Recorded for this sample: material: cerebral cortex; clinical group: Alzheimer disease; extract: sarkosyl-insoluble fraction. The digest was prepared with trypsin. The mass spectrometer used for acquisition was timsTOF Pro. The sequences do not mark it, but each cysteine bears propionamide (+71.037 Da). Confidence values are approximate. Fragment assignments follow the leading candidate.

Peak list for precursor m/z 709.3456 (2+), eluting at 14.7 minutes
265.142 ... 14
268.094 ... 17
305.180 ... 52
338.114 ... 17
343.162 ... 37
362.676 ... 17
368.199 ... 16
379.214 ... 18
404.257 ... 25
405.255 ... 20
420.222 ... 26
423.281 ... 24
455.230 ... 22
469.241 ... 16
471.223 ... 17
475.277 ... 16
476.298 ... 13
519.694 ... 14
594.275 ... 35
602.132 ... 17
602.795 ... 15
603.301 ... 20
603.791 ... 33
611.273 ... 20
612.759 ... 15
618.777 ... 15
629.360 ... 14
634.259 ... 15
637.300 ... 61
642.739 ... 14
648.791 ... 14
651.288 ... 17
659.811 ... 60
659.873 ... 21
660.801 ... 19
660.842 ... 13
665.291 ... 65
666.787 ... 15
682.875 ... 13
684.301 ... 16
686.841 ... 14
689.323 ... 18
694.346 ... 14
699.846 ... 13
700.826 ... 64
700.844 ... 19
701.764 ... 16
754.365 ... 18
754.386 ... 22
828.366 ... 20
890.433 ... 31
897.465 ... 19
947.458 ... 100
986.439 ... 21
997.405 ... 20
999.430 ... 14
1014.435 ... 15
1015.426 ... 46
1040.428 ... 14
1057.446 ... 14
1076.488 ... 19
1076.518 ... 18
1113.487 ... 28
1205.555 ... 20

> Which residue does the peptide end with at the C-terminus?
The residue is lysine (K).

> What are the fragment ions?
305.18 = y3 +TGK; 404.26 = y4 +V; 890.43 = y8; 947.46 = y9 +G; 659.81 = y12^2 +NEQ; 343.16 = b3 +VNE; 471.22 = b4 +Q; 665.29 = b6 +GH; 828.37 = b7 +Y; 1014.44 = b9 +DA; 1113.49 = b10 +V; 594.28 = y11-17^2; 651.29 = y12-17^2; 997.41 = b9-17; 986.44 = a9; 700.83 = prec-17^2

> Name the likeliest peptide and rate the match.
VNEQGHYDAVTGK
Chance of being right: 99%

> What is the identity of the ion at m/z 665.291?
Ion: b6. m/z: 665.291. Corresponds to the first 6 residues (VNEQGH), charge 1+.

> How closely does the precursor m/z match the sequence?
Compared with the calculated m/z (709.3390), the error amounts to +9.4 ppm.

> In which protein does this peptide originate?
Complement C1q tumor necrosis factor-related protein 5 (C1QTNF5, Q9BXJ0), residues 130 to 142.